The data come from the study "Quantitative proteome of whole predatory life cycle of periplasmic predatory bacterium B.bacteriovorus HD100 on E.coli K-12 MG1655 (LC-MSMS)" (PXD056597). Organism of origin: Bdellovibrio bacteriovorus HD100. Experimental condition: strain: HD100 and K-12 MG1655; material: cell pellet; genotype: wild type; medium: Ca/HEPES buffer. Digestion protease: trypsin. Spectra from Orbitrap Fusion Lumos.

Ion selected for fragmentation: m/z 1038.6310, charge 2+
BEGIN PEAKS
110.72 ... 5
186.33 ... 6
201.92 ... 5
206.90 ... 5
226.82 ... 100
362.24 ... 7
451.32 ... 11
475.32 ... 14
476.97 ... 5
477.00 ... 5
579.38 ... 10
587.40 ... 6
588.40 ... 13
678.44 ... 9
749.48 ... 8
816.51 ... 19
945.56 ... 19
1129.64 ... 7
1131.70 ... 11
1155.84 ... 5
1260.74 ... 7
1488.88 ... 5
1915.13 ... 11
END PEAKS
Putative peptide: [TMTpro]-GIILDEPSVVAVQK[TMTpro] (high)
PTMs: a TMTpro tag on the N-terminus and a TMTpro tag on K14 | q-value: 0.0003 | Neutral mass: 2075.247 Da | Order not shown by the fragments: L4-D5, P7-S8
Peak assignments: b1 = 362.24, y1 = 451.32, b2 = 475.32, y2 = 579.38, b3 = 588.40, y3 = 678.44, y4 = 749.48, b5 = 816.51, b6 = 945.56, b8 = 1129.64, y8 = 1131.70, y9 = 1260.74